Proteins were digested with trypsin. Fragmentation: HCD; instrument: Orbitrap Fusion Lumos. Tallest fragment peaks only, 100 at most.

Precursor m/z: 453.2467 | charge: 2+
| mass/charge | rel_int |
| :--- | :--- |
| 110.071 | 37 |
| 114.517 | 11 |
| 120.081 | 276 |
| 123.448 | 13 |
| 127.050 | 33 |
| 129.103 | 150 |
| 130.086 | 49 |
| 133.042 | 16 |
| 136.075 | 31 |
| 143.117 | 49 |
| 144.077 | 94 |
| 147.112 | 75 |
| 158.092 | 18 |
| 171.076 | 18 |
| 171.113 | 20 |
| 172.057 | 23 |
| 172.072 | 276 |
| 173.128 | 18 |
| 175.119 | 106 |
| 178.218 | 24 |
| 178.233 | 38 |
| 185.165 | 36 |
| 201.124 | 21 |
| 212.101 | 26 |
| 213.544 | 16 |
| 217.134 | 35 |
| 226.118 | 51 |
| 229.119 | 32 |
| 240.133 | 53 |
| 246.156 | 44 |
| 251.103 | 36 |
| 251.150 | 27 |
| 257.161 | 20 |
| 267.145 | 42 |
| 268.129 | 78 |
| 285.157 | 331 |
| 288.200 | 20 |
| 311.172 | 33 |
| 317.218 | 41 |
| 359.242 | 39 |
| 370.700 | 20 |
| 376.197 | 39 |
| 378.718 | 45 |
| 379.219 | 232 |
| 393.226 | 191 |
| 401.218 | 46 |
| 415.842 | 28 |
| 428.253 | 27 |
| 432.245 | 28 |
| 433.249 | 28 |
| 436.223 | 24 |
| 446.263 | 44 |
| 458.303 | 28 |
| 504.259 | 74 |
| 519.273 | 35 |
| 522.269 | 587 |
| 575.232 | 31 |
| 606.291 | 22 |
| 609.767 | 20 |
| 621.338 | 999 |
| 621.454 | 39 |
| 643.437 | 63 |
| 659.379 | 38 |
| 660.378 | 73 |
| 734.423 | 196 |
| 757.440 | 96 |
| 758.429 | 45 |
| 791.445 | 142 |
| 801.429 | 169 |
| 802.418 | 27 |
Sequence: NGLVEFAR
Conf.: secure, 99%
Mods: none | Elemental formula: C40H64N12O12 | Calculated monoisotopic mass: 904.4767 Da | Error: +2.4 ppm | Intensity explained: 63% | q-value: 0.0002 | Precursor neutral mass: 904.479 Da | Stretches of unproven order: none
Peaks accounted for: immonium F (120.081), int GL-CO (143.117), a2 (144.077), y1-NH3 (158.092), int GL (171.113), b2 (172.072), y1 (175.119), int VE-CO (201.124), int VE (229.119), y2 (246.156), a3 (257.161), b3-H2O (267.145), b3-NH3 (268.129), b3 (285.157), y5²⁺ (311.172), y3-NH3 (376.197), y3 (393.226), y4-H2O (504.259), y4 (522.269), y5 (621.338), y6 (734.423), y7 (791.445)